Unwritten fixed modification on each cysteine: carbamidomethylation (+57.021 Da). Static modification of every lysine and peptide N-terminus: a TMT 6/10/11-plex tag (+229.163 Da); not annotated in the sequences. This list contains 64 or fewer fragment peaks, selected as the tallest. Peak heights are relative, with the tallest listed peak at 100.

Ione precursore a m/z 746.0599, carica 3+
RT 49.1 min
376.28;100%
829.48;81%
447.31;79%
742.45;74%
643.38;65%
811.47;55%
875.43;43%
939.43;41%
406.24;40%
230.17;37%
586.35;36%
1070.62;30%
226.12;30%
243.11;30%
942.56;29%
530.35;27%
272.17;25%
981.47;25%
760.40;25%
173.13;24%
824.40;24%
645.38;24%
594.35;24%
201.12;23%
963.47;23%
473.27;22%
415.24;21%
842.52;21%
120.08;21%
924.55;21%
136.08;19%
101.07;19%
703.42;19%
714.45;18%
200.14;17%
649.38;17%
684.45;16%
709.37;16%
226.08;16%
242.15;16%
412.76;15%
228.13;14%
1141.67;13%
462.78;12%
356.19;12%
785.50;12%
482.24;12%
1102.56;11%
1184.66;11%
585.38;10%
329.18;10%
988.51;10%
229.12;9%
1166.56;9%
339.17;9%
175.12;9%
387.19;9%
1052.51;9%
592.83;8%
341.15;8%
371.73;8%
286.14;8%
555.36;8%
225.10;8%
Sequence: GWLGVSIQNLDDDM(ox)AK (99%)
Modifications: oxidation on M14 | Elemental formula: C92[13C]8H160N22[15N]2O31S | Calculated mass: 2235.1611 Da | Bond coverage: 14 of 15 | Protein's organism: Oceanidesulfovibrio marinus | Order taken from the database: G1-W2
What each peak is: 376.28 is y1 | 829.48 is b6 | 447.31 is y2 | 742.45 is b5 | 643.38 is b4 | 811.47 is b6-H2O | 875.43 is y6-CH4SO | 939.43 is y6 | 230.17 is tag ion | 586.35 is b3 | 1070.62 is b8 | 243.11 is internal QN | 942.56 is b7 | 530.35 is y3-CH4SO | 760.40 is y5-CH4SO | 173.13 is internal SI-CO | 824.40 is y5 | 645.38 is y4-CH4SO | 594.35 is y3 | 201.12 is internal SI | 473.27 is b2 | 924.55 is b7-H2O | 101.07 is imm. Q | 714.45 is a5 | 200.14 is internal NL-CO | 709.37 is y4 | 242.15 is internal IQ | 228.13 is internal NL | 356.19 is internal IQN | 1102.56 is y8-CH4SO | 1184.66 is b9 | 329.18 is internal SIQ | 988.51 is y7-CH4SO | 229.12 is internal LD | 1166.56 is y8 | 1052.51 is y7

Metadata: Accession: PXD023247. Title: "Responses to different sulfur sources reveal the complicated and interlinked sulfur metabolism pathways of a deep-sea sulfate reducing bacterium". This sample is of Oceanidesulfovibrio marinus origin. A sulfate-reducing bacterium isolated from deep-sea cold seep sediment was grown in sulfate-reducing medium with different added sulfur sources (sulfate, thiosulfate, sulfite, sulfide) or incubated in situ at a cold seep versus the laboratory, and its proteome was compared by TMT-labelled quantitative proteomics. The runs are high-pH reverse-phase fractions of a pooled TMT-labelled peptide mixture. Experimental condition: run type: fraction series; strain: CS1; material: cells. enzyme=trypsin. For these measurements the instrument was Q Exactive Plus and fragmentation was done by HCD.